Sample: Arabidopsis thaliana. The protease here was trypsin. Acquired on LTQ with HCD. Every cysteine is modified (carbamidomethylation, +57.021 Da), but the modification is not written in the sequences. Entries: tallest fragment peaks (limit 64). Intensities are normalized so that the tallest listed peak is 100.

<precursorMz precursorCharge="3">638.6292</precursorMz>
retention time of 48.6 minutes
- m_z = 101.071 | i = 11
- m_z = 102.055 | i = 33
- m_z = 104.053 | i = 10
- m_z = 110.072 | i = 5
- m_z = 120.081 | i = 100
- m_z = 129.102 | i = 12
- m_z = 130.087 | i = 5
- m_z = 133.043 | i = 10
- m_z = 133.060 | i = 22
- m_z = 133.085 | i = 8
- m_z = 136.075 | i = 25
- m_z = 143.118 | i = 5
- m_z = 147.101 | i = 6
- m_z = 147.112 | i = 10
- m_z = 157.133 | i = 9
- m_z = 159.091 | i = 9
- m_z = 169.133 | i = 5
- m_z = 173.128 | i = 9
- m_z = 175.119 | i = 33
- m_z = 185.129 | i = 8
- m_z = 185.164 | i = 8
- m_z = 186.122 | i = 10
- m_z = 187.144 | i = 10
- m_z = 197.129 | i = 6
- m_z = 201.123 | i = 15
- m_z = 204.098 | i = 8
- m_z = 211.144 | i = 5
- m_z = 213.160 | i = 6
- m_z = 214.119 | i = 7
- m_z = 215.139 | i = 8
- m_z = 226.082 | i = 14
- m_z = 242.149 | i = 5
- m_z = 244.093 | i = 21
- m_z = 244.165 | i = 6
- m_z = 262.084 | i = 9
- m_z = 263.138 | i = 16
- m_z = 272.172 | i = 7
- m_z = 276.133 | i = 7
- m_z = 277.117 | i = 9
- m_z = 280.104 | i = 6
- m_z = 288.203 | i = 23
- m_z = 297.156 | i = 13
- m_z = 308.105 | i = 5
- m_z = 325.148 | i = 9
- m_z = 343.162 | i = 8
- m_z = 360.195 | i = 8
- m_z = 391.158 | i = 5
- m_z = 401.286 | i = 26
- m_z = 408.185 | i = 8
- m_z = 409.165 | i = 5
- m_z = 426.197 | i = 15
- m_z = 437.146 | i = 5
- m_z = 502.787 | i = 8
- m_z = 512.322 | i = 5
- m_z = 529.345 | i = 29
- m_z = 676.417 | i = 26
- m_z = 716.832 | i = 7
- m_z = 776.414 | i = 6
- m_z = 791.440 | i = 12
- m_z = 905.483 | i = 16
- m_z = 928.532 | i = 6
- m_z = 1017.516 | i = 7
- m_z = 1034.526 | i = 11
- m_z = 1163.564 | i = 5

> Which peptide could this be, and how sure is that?
ENVTCFEENDFQILR [0.99]

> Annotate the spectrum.
101.071	immonium Q
102.055	a1
120.081	immonium F
133.043	immonium C(cam)
173.128	VT-CO internal
175.119	y1
186.122	NV-CO internal
201.123	VT internal
214.119	NV internal
226.082	b2-H2O
242.149	QI internal
244.093	b2
262.084	TC internal
276.133	FQ internal
277.117	FE internal
288.203	y2
308.105	CF internal
325.148	b3-H2O
343.162	b3
391.158	DFQ internal
401.286	y3
426.197	b4-H2O
437.146	CFE internal
512.322	y4-NH3
529.345	y4
676.417	y5
791.440	y6
905.483	y7
1034.526	y8
1163.564	y9